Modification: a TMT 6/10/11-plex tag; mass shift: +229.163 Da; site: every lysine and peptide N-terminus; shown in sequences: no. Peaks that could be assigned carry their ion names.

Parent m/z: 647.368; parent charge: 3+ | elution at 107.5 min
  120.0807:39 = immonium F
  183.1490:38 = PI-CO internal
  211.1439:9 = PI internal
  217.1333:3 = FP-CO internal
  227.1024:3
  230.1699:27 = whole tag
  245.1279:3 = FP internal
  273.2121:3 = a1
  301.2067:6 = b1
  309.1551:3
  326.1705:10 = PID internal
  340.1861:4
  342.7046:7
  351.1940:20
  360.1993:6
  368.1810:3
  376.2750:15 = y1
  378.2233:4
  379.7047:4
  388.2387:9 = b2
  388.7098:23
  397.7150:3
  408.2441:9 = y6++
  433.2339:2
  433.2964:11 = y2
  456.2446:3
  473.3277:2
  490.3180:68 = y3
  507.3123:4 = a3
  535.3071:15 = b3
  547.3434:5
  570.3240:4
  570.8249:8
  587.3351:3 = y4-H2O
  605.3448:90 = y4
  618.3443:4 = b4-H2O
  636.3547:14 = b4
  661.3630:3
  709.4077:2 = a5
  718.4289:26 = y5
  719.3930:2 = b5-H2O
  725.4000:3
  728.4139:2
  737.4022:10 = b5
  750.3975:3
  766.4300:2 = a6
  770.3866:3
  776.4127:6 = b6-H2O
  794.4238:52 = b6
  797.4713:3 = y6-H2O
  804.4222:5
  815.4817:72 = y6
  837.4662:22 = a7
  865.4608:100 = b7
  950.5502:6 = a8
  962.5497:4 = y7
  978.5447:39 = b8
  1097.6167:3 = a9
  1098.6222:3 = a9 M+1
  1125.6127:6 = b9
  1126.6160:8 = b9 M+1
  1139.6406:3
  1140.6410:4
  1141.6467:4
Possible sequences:
- ASFTTGALFPIDGGK 0.99
Theoretical neutral mass: 1939.0821 Da; Matched intensity: 85%; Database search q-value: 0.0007

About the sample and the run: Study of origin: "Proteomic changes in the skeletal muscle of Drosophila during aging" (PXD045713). The sample comes from Drosophila melanogaster. Conditions of this sample: run type: fraction series; strain: w1118; material: thorax (skeletal muscle), male; mixed conditions: age 1 week and 8 weeks; fraction: 7. The protease used was trypsin. Which instrument and fragmentation? Orbitrap Fusion and HCD.